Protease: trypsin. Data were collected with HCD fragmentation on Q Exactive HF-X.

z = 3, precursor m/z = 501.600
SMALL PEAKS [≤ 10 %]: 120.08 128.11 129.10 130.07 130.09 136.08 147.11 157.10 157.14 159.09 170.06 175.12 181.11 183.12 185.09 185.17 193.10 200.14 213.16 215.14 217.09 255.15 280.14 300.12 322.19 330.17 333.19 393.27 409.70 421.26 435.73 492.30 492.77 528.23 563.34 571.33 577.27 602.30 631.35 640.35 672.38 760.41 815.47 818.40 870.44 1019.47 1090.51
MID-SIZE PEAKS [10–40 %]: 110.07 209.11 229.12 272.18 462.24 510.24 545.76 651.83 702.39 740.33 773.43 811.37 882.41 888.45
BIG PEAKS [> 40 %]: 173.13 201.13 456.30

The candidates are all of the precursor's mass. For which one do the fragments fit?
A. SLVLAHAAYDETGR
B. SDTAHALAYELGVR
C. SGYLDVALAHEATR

SLVLAHAAYDETGR, labeled A. How many b and y ions match? 13 for A, 0 for B and 0 for C.

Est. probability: 99%
Fragment assignments:
110.07: immonium H
136.08: immonium Y
173.13: a2
175.12: y1
181.11: internal-AH-CO
183.12: b2-H2O
185.17: internal-LV-CO
201.13: b2
209.11: internal-AH
213.16: internal-LV
280.14: internal-AHA
322.19: internal-LAH
333.19: y3
421.26: internal-VLAH
462.24: y4
510.24: y9++
545.76: y10++
577.27: y5
602.30: y11++
651.83: y12++
740.33: y6
811.37: y7
882.41: y8
1019.47: y9
1090.51: y10